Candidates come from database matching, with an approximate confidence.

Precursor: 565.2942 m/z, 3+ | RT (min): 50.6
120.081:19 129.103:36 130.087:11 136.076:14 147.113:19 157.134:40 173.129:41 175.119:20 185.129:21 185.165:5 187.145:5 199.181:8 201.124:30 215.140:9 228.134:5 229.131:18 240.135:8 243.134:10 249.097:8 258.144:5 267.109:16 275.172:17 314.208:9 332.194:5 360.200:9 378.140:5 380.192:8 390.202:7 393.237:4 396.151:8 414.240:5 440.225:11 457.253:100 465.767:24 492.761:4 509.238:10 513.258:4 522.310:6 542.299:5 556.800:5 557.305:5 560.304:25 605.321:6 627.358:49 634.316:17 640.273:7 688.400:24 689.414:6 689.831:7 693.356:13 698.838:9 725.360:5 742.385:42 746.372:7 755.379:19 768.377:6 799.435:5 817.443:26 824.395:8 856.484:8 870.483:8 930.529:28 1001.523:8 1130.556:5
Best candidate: ALIEHEMKN[Deamidated]GIPANR, 99%
Modified residues: deamidation on N9
Molecular formula: C72H120N22O23S
Monoisotopic mass: 1692.8617 Da
Explained intensity: 52%
Source protein: Acyl-protein thioesterase 2 (LYPLA2, O95372)
Interpreted peaks:
ion	m/z
a2+	157.13
y1+	175.12
b2+	185.13
internal IE-CO	215.14
y4++	229.13
internal IE	243.13
internal EH-H2O	249.10
internal EH	267.11
y3+	360.20
internal EHE-H2O	378.14
internal IEH	380.19
internal EHE	396.15
y4-NH3+	440.23
y4+	457.25
internal IEHE	509.24
y6+	627.36
y11++	634.32
y12-H2O++	689.83
b6+	693.36
y12++	698.84
y7-NH3+	725.36
y7+	742.39
y13-H2O++	746.37
y13++	755.38
b7+	824.40
y8+	870.48
y9+	1001.52
y10+	1130.56

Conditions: This one is from Homo sapiens. The sample: run type: fraction series; strain: HEK293; material: cells; dose: 250 µg peptide; fraction: 04. Protease: trypsin. Fragment ions were generated by HCD.